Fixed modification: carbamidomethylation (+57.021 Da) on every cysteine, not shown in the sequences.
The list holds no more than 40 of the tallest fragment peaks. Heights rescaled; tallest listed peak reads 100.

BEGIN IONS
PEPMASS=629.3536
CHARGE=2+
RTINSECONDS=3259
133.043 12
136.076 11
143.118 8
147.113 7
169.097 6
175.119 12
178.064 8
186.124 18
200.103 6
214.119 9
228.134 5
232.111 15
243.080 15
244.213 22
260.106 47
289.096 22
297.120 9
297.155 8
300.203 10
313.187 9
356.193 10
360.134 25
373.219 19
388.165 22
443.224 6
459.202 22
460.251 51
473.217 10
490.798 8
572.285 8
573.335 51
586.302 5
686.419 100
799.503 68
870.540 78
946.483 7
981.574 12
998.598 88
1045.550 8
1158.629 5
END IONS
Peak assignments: y1 (175.119); y3 (373.219); y4 (460.251); y5 (573.335); y6 (686.419); y7 (799.503); y8 (870.540); y9 (998.598); y10 (1158.629); b2 (260.106); b3 (388.165); b4 (459.202); b5 (572.285); y3-NH3 (356.193); y4-NH3 (443.224); y9-NH3 (981.574); y9-H2O 2+ (490.798); a2 (232.111); int. QA (200.103); int. CQ (289.096); int. QAI (313.187); int. CQA (360.134); int. CQAI (473.217); imm C(cam) (133.043)
Sequences that fit:
#1 VCQAILLSPTR - 99%
Elemental formula: C54H96N16O16S
Theoretical neutral mass: 1256.6911 Da
Error: +1.2 ppm
Intensity explained: 82%
Backbone bonds with an ion: 9 of 10
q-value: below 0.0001
Species: Entamoeba histolytica
Observed mass: 1256.693 Da

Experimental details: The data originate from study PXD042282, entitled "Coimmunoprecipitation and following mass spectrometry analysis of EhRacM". Sample from Entamoeba histolytica HM-1:IMSS. Sample conditions: strain: HM-1:IMSS; material: trophozoites; genotype: empty vector (pEhEx-HA mock); treatment: DSP crosslinking; medium: BIS medium; extract: anti-HA co-immunoprecipitation eluate. Proteolysis was carried out with trypsin. MS instrument: Orbitrap Fusion Lumos.